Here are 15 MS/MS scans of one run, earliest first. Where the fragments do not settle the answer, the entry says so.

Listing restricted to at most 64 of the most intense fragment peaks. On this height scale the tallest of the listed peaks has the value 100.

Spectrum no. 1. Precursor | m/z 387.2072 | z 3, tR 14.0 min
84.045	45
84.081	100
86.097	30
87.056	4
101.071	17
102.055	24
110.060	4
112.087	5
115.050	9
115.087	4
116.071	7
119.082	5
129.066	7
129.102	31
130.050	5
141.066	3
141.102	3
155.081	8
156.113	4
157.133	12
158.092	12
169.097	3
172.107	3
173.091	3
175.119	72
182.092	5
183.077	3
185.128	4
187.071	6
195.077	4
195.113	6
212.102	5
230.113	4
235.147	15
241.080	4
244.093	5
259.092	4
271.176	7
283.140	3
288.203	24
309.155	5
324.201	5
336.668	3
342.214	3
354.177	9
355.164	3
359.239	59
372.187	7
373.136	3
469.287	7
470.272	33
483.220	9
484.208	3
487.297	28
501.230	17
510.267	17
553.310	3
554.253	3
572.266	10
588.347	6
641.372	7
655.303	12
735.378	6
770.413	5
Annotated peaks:
175.119 y1
288.203 y2
359.239 y3
487.297 y4
588.347 y5
372.187 b4
501.230 b5
572.266 b6
158.092 y1-NH3
271.176 y2-NH3
342.214 y3-NH3
469.287 y4-H2O
470.272 y4-NH3
641.372 y6-H2O
770.413 y7-H2O
169.097 b2-NH3
354.177 b4-H2O
355.164 b4-NH3
483.220 b5-H2O
484.208 b5-NH3
554.253 b6-H2O
655.303 b7-H2O
87.056 int. GG-CO
115.050 int. GG
155.081 int. AT-H2O
157.133 int. AI-CO
173.091 int. AT
185.128 int. AI
187.071 int. GE
212.102 int. TQ-H2O
230.113 int. TQ
241.080 int. EE-H2O
244.093 int. GGE
259.092 int. EE
373.136 int. GGEE
84.045 E-H2O immonium
84.081 K-NH3 immonium
86.097 L/I immonium
101.071 Q immonium
102.055 E immonium
112.087 R-NH3 immonium
Likeliest peptide: KGGEEATQAIR
Conf.: 99%
Alternative assignments: none found
Theoretical neutral mass: 1158.5993 Da
Mass error: +0.4 ppm

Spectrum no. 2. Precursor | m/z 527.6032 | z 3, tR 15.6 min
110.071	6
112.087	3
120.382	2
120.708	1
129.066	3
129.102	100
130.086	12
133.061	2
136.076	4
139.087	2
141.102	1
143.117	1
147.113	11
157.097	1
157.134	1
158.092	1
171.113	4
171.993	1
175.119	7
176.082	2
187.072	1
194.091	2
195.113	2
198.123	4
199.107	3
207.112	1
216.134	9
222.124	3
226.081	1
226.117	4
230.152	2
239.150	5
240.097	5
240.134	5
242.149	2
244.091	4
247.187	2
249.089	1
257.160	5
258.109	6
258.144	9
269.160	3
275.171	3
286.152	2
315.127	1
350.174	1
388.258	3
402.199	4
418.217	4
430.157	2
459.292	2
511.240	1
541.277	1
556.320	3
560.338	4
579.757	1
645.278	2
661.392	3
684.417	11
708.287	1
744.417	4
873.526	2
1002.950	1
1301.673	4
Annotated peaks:
147.113 y1
275.171 y2
388.258 y3
459.292 y4
230.152 y4++
560.338 y5
661.392 y6
216.134 b2
402.199 b4
645.278 b6
511.240 b9++
129.102 y1-H2O
130.086 y1-NH3
257.160 y2-H2O
258.144 y2-NH3
1301.673 y12-CH4SO
198.123 b2-H2O
199.107 b2-NH3
269.160 b3-H2O
315.127 int. ADQ
430.157 int. ADQD
Likeliest peptide: SKADQDKM(+15.99)TTALQK
Conf.: 99%
Alternative assignments: none found
Theoretical neutral mass: 1579.7876 Da
Mass error: +0.1 ppm

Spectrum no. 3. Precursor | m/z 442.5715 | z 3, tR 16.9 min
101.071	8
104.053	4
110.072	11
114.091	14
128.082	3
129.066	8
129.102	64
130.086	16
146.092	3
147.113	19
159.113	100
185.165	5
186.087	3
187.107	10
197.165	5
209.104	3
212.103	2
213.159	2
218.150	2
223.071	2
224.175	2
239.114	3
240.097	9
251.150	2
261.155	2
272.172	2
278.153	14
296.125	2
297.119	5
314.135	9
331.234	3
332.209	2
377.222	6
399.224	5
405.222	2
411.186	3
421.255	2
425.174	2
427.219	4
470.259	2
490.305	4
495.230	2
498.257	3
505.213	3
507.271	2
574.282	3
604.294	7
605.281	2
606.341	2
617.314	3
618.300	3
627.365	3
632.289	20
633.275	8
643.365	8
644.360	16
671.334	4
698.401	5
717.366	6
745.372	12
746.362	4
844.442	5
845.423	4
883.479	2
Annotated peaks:
147.113 y1
278.153 y2
377.222 y3
490.305 y4
627.365 y5
698.401 y6
883.479 y8
187.107 b2
129.102 y1-H2O
130.086 y1-NH3
405.222 y7-NH3++
159.113 a2
421.255 int. AHIV
101.071 Q immonium
104.053 M immonium
110.072 H immonium
Likeliest peptide: SVQQGQAHIVMK
Conf.: 99%
Alternative assignments: none found
Theoretical neutral mass: 1324.6922 Da
Mass error: +0.4 ppm

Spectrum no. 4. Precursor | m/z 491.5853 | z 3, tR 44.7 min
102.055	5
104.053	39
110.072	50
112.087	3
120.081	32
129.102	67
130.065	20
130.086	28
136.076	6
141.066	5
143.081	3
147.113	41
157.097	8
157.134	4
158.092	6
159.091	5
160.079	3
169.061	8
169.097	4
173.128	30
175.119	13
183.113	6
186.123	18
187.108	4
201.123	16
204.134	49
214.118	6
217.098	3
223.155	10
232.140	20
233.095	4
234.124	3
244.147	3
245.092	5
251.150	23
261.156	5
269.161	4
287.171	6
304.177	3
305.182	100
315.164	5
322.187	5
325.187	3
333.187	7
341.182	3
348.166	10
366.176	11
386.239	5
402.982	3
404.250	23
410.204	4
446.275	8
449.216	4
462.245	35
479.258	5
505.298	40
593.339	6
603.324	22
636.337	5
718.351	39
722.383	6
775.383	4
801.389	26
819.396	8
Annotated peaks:
147.113 y1
204.134 y2
305.182 y3
404.250 y4
505.298 y5
636.337 y6
129.102 y1-H2O
130.086 y1-NH3
186.123 y2-H2O
187.108 y2-NH3
287.171 y3-H2O
386.239 y4-H2O
244.147 y5-H2O++
169.061 b2-H2O
603.324 b6-H2O
718.351 b7-H2O
819.396 b8-H2O
410.204 b8-H2O++
102.055 a1
173.128 int. TV-CO
183.113 int. TV-H2O
201.123 int. TV
223.155 int. LH-CO
233.095 int. TM
251.150 int. LH
322.187 int. ALH
366.176 int. HLD
479.258 int. LHLD
104.053 M immonium
110.072 H immonium
Likeliest peptide: EGALHLDTMTVTGK
Conf.: 90%
Alternative assignments: none found
Theoretical neutral mass: 1471.7341 Da
Mass error: -0.0 ppm
Likely interfering peptide: FNEFITGR (2+), giving y1 175.119, y2 232.140, y3 333.187, y4 446.275, y5 593.339, y6 722.383

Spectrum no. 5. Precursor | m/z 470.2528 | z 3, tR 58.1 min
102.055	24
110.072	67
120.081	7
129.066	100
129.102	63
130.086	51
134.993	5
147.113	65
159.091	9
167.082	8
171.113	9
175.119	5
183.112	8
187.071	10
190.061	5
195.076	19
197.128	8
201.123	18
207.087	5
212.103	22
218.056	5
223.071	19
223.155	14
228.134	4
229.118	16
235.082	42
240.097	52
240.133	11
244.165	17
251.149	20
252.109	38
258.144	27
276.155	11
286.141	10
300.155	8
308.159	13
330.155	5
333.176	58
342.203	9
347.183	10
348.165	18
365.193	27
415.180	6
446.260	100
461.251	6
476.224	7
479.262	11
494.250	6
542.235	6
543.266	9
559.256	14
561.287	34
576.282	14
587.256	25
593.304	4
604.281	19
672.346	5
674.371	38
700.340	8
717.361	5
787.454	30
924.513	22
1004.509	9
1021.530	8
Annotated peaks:
147.113 y1
276.155 y2
333.176 y3
446.260 y4
561.287 y5
674.371 y6
787.454 y7
924.513 y8
129.102 y1-H2O
130.086 y1-NH3
258.144 y2-H2O
1021.530 y9-NH3
240.097 b2-H2O
604.281 b5-H2O
717.361 b6-H2O
102.055 a1
171.113 int. LG
187.071 int. GE
201.123 int. LD-CO
223.155 int. HL-CO
228.134 int. LN
229.118 int. LD
251.149 int. HL
252.109 int. NH
286.141 int. DLG
300.155 int. LGE
342.203 int. LLD
365.193 int. LNH
415.180 int. DLGE
479.262 int. HLLD
110.072 H immonium
Likeliest peptide: EQLNHLLDLGEK
Conf.: 99%
Alternative assignments: none found
Theoretical neutral mass: 1407.7358 Da
Mass error: +0.6 ppm

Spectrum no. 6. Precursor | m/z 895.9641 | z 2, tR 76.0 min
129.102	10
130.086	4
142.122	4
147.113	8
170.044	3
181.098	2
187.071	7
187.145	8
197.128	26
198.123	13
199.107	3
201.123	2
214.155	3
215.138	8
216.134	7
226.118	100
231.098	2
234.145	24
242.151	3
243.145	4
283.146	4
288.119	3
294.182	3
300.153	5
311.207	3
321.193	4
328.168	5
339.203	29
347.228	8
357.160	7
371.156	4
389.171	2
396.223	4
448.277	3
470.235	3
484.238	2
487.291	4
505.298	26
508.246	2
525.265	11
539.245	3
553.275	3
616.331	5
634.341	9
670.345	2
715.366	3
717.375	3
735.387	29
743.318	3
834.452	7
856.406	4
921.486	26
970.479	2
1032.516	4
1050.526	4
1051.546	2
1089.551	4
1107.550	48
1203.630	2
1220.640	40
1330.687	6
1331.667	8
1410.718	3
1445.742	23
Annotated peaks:
147.113 y1
234.145 y2
347.228 y3
448.277 y4
505.298 y5
634.341 y6
735.387 y7
834.452 y8
921.486 y9
1050.526 y10
1107.550 y11
1220.640 y12
1445.742 y14
215.138 b2
129.102 y1-H2O
130.086 y1-NH3
216.134 y2-H2O
487.291 y5-H2O
616.331 y6-H2O
717.375 y7-H2O
1032.516 y10-H2O
1089.551 y11-H2O
1330.687 y13-H2O
1331.667 y13-NH3
197.128 b2-H2O
328.168 b3-H2O
553.275 b5-H2O
187.145 a2
187.071 int. GE
198.123 int. PQ-CO
201.123 int. VT
214.155 int. QL-CO
226.118 int. PQ
231.098 int. TE
242.151 int. QL
288.119 int. TEG
300.153 int. LGE
339.203 int. PQL
357.160 int. MPQ
396.223 int. PQLG
525.265 int. PQLGE
Likeliest peptide: ITMPQLGESVTEGTISK
Conf.: 99%
Alternative assignments: none found
Theoretical neutral mass: 1789.9132 Da
Mass error: +0.3 ppm

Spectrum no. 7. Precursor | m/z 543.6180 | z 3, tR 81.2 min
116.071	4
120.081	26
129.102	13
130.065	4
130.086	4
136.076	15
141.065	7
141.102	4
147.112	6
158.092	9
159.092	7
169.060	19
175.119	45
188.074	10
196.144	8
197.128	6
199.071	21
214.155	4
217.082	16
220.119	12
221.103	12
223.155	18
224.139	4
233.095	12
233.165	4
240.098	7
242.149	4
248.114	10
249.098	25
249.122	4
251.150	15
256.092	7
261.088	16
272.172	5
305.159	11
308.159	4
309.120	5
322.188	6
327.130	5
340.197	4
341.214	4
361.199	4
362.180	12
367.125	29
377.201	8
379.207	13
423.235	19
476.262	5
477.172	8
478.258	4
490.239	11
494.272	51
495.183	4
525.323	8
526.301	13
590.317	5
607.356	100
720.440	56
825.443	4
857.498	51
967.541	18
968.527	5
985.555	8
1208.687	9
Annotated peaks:
175.119 y1
322.188 y2
423.235 y3
494.272 y4
607.356 y5
720.440 y6
857.498 y7
985.555 y8
158.092 y1-NH3
305.159 y2-NH3
476.262 y4-H2O
967.541 y8-H2O
968.527 y8-NH3
1208.687 y10-H2O
169.060 b2-H2O
256.092 b3-H2O
199.071 int. SE-H2O
214.155 int. QI-CO
217.082 int. SE
223.155 int. HI-CO
242.149 int. QI
249.122 int. TF
251.150 int. HI
379.207 int. IQH
120.081 F immonium
Likeliest peptide: EGSEQIQHILATFR
Conf.: 99%
Alternative assignments: none found
Theoretical neutral mass: 1627.8318 Da
Mass error: +0.2 ppm

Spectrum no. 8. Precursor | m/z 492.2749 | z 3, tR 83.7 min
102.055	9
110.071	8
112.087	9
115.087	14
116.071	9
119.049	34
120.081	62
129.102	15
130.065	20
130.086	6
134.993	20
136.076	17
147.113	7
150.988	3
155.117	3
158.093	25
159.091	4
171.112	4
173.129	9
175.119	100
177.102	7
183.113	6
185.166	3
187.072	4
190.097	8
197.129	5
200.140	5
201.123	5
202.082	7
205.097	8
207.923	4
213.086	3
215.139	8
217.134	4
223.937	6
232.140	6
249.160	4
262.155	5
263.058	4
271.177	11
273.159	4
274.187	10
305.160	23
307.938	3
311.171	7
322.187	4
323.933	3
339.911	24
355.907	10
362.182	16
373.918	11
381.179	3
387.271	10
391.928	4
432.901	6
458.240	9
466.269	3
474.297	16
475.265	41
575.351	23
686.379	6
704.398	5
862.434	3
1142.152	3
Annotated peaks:
175.119 y1
274.187 y2
387.271 y3
575.351 y5
704.398 y6
201.123 b2
158.093 y1-NH3
686.379 y6-H2O
183.113 b2-H2O
173.129 a2
102.055 E immonium
112.087 R-NH3 immonium
Likeliest peptide: ISNLTEIETSLVR
Conf.: 99%
Alternative assignments: none found
Theoretical neutral mass: 1473.8039 Da
Mass error: -0.7 ppm

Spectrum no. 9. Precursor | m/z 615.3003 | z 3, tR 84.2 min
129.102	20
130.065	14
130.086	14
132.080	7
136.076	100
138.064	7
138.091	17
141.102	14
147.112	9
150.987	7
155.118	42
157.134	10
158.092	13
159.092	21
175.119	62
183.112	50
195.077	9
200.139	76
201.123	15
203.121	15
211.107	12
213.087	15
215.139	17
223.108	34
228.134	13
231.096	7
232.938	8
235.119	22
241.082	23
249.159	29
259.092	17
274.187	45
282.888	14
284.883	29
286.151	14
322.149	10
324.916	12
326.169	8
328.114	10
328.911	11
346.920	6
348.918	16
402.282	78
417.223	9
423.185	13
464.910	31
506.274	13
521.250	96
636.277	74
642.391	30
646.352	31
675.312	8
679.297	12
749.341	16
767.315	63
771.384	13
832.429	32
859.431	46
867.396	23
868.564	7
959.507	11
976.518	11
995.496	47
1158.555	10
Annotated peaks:
147.112 y1
402.282 y3
646.352 y5
832.429 y6
995.496 y7
1158.555 y8
228.134 b2
129.102 y1-H2O
130.086 y1-NH3
211.107 b2-NH3
200.139 a2
136.076 Y immonium
159.092 W immonium
Likeliest peptide: NLEELSYYWEDVRK
Conf.: 99%
Alternative assignments: none found
Theoretical neutral mass: 1842.8788 Da
Mass error: +0.1 ppm

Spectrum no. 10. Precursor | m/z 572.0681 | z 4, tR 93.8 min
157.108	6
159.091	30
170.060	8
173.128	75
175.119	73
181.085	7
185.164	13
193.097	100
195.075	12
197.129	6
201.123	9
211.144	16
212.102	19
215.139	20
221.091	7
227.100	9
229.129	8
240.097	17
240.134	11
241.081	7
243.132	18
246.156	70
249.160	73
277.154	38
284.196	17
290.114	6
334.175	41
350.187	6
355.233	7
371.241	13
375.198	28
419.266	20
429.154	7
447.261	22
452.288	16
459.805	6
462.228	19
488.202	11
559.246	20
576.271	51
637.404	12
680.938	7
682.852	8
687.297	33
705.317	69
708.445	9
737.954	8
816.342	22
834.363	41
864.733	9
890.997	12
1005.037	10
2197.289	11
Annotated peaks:
175.119 y1
246.156 y2
375.198 y3
462.228 y4
576.271 y5
705.317 y6
834.363 y7
1005.037 y20++
277.154 b2
334.175 b3
447.261 b4
157.108 y1-H2O
229.129 y2-NH3
559.246 y5-NH3
687.297 y6-H2O
816.342 y7-H2O
249.160 a2
419.266 a4
193.097 int. YG-CO
211.144 int. PI
215.139 int. LE-CO
221.091 int. YG
243.132 int. LE
284.196 int. GII
355.233 int. GIIA
452.288 int. PIIGA
Likeliest peptide: LYGIIAAGKPIIGALEENSEAR
Conf.: 90%
Alternative assignments: none found
Theoretical neutral mass: 2284.2427 Da
Mass error: +0.3 ppm

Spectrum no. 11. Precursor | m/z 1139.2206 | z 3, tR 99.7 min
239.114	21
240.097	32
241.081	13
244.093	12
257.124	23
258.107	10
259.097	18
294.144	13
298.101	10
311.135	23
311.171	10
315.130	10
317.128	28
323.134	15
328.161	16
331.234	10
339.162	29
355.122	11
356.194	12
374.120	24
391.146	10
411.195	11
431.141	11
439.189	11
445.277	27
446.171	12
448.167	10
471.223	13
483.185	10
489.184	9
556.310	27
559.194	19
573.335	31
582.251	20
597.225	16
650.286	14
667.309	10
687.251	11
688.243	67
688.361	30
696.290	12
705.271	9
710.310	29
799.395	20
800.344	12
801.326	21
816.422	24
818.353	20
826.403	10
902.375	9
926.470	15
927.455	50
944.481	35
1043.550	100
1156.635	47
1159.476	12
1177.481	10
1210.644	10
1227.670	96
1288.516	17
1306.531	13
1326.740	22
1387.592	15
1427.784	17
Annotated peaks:
331.234 y3
445.277 y4
573.335 y5
688.361 y6
816.422 y7
944.481 y8
1043.550 y9
1156.635 y10
1227.670 y11
1326.740 y12
1427.784 y13
391.146 b3
448.167 b4
705.271 b6
818.353 b7
1177.481 b10
1306.531 b11
556.310 y5-NH3
799.395 y7-NH3
926.470 y8-H2O
927.455 y8-NH3
1210.644 y11-NH3
374.120 b3-NH3
431.141 b4-NH3
688.243 b6-NH3
800.344 b7-H2O
801.326 b7-NH3
902.375 b8-NH3
1159.476 b10-H2O
1288.516 b11-H2O
1387.592 b12-H2O
240.097 int. QE-H2O
244.093 int. QD
257.124 int. QQ
258.107 int. QE
315.130 int. GQE
317.128 int. MGQ
328.161 int. QQA
356.194 int. VQQ
446.171 int. MGQE
471.223 int. VQQD
489.184 int. TEEE
Likeliest peptide: QMMGQEITEEEVQQAQQTVAIVQQDQNIAK
Conf.: 99%
Alternative assignments: none found
Theoretical neutral mass: 3414.6395 Da
Mass error: +0.1 ppm

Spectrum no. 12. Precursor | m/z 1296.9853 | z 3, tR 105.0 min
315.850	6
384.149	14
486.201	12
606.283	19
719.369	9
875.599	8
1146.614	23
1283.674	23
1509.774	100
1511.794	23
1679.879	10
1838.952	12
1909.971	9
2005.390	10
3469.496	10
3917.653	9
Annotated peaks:
606.283 y5
719.369 y6
1146.614 y10
1283.674 y11
1509.774 y13
1679.879 y15
384.149 b5-H2O
Likeliest peptide: GGSEAFYSNQAIVSVLSQAAASAGLPEHSVQLIENTSR
Conf.: 60%
Alternative assignments: none found

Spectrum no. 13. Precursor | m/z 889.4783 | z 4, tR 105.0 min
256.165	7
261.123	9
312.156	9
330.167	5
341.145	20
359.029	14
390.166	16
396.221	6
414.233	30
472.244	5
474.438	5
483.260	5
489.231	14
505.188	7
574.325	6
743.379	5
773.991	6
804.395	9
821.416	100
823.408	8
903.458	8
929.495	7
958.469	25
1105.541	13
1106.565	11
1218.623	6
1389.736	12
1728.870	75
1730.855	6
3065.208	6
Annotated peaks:
821.416 y7
958.469 y8
1105.541 y9
1218.623 y10
1728.870 y16
414.233 b4
804.395 y7-NH3
743.379 y13-H2O++
396.221 b4-H2O
256.165 int. IAA
261.123 int. PY
312.156 int. LTD-H2O
330.167 int. LTD
341.145 int. PGAD
390.166 int. PYE
489.231 int. PYEV
Likeliest peptide: LGKDPYEVLTDIAALVKPGADGLLFHPYLSGER
Conf.: 60%
Alternative assignments: none found

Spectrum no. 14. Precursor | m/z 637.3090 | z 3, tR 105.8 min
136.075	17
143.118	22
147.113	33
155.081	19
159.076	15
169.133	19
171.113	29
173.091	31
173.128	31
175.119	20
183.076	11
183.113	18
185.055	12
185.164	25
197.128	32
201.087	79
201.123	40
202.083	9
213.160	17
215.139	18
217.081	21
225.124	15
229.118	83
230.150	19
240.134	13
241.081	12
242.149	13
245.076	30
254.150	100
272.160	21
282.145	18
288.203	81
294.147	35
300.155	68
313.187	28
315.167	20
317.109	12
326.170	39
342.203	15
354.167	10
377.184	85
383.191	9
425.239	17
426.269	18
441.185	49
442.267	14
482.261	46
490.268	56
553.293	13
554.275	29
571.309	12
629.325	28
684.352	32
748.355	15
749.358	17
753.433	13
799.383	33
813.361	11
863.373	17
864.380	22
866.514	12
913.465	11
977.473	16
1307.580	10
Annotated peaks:
147.113 y1
294.147 y2
441.185 y3
554.275 y4
159.076 b2
272.160 b3
571.309 b6
230.150 y2-CH4SO
377.184 y3-CH4SO
490.268 y4-CH4SO
748.355 y6-CH4SO
254.150 b3-H2O
482.261 b5-H2O
553.293 b6-H2O
242.149 int. AVA
282.145 int. VEA-H2O
300.155 int. VEA
342.203 int. LVE
Likeliest peptide: ASLVEAVAELDEELM(+15.99)M(+15.99)K
Conf.: 90%
Alternative assignments: none found
Theoretical neutral mass: 1908.9060 Da
Mass error: -0.5 ppm

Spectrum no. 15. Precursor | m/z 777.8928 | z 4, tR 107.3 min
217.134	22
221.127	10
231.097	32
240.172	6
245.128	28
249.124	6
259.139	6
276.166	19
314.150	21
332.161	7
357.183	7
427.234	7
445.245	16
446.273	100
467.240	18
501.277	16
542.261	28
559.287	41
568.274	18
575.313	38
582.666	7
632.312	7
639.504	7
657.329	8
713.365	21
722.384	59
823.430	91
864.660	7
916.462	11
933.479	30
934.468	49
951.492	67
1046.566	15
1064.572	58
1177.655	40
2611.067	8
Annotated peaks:
276.166 y2
446.273 y4
575.313 y5
722.384 y6
823.430 y7
951.492 y8
1064.572 y9
1177.655 y10
934.468 y17++
231.097 b2
259.139 y2-NH3
933.479 y8-H2O
467.240 y8-H2O++
1046.566 y9-H2O
657.329 b6-H2O
217.134 int. PF-CO
221.127 int. TF-CO
245.128 int. PF
249.124 int. TF
314.150 int. PFS-H2O
332.161 int. PFS
445.245 int. PFSL
559.287 int. PFSLN
568.274 int. PGLAND
Likeliest peptide: TEPFSLNPGLANDSTSSNVLLQTFEGLTR
Conf.: 90%
Alternative assignments: none found
Theoretical neutral mass: 3107.5411 Da
Mass error: +0.3 ppm

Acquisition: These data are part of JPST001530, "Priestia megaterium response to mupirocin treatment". The sample was taken from Priestia megaterium NBRC 15308 = ATCC 14581. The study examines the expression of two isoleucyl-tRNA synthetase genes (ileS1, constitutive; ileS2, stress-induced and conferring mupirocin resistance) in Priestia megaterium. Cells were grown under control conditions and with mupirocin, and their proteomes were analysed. Sample conditions: strain: NBRC 15308 (ATCC 14581). Digested with trypsin. MS/MS acquired on Q Exactive.